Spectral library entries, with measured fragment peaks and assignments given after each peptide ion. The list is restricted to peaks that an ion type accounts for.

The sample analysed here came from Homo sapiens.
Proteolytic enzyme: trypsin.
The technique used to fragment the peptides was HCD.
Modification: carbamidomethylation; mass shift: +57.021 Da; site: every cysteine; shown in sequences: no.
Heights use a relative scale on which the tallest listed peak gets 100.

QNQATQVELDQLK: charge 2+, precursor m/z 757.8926
129.102   9 y1-H2O,
130.086   9 y1-NH3,
147.112   10 y1,
173.092   5 internal-AT,
225.098   28 b2-H2O,
226.082   55 b2-NH3,
229.118   6 internal-VE,
243.109   29 b2,
244.092   11 internal-DQ,
260.196   19 y2,
329.178   4 internal-TQV,
353.155   26 b3-H2O,
354.140   100 b3-NH3,
357.175   27 internal-QVE,
370.244   17 y3-H2O,
371.168   8 b3,
371.229   28 y3-NH3,
388.255   27 y3,
424.193   18 b4-H2O,
425.174   31 b4-NH3,
503.281   33 y4,
525.240   7 b5-H2O,
526.224   19 b5-NH3,
616.362   47 y5,
653.301   8 b6-H2O,
727.393   7 y6-H2O,
745.406   68 y6,
748.893   31 prec-H2O 2+,
749.391   56 prec-H2O 2+ 13C,
752.368   16 b7-H2O,
844.475   59 y7,
881.410   7 b8-H2O,
882.403   6 b8-NH3,
955.510   27 y8-NH3,
972.534   23 y8,
1073.588   69 y9,
1109.533   7 b10-H2O,
1144.624   31 y10,
1145.632   33 y10 13C,
1255.645   9 y11-NH3
Assignment confidence: 99%